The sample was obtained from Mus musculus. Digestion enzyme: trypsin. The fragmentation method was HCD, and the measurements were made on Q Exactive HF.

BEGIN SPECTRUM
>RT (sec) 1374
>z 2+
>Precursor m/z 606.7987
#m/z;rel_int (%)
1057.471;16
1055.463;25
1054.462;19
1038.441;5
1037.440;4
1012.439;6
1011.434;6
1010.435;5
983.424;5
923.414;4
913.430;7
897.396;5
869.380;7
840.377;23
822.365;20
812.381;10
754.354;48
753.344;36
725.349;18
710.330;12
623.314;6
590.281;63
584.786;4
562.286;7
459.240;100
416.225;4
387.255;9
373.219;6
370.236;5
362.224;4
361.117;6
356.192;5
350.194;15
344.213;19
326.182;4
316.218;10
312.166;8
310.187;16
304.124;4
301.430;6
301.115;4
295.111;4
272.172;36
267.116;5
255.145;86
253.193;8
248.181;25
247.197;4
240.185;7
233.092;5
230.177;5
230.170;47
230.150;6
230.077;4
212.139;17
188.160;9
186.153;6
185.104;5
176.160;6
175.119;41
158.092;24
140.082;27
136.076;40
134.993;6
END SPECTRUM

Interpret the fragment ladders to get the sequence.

With a charge of 2+, the precursor at m/z 606.7987 amounts to 1211.583 Da as a neutral molecule.

y ladder as read from the C-terminus, with water plus a proton (19.018) as the base:
y1 175.119: +156.101 = R
y2 272.172: +97.053 = P
y3 373.219: +101.047 = T
y5 623.314: +250.095 = possibly S + Y
y6 754.354: +131.040 = M
y7 869.380: +115.026 = possibly D
From the final y ion to the full peptide (MH+): 343.21 = N with the terminal +229.16

For the b series, read from the N-terminus and start from a proton (1.007):
b1 344.213: +343.206 = N with the terminal +229.16
b2 459.240: +115.027 = possibly D
b3 590.281: +131.041 = M
b4 753.344: +163.063 = Y
b5 840.377: +87.033 = S
Remainder from the last b ion to MH+ minus water: 354.20 = a stretch of undetermined residues

That gives [+229.1629]-N<gap 115.027>MYSTPR; these steps do not settle the rest.

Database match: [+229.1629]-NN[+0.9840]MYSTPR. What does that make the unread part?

N[+0.9840] weighs 115.027, for the gap of 115.027.
Peptide mass: 1211.581 Da (calculated).

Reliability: 99%
Peak annotations:
| m/z | ion |
|---|---|
| 175.119 | y1+ |
| 272.172 | y2+ |
| 373.219 | y3+ |
| 623.314 | y5+ |
| 754.354 | y6+ |
| 869.380 | y7+ |
| 344.213 | b1+ |
| 459.240 | b2+ |
| 590.281 | b3+ |
| 753.344 | b4+ |
| 840.377 | b5+ |
| 158.092 | y1-NH3+ |
| 255.145 | y2-NH3+ |
| 356.192 | y3-NH3+ |
| 822.365 | b5-H2O+ |
| 923.414 | b6-H2O+ |
| 316.218 | a1+ |
| 562.286 | a3+ |
| 725.349 | a4+ |
| 812.381 | a5+ |
| 267.116 | int(MY-CO) |
| 295.111 | int(MY) |
| 136.076 | imm. Y |
| 230.170 | whole tag |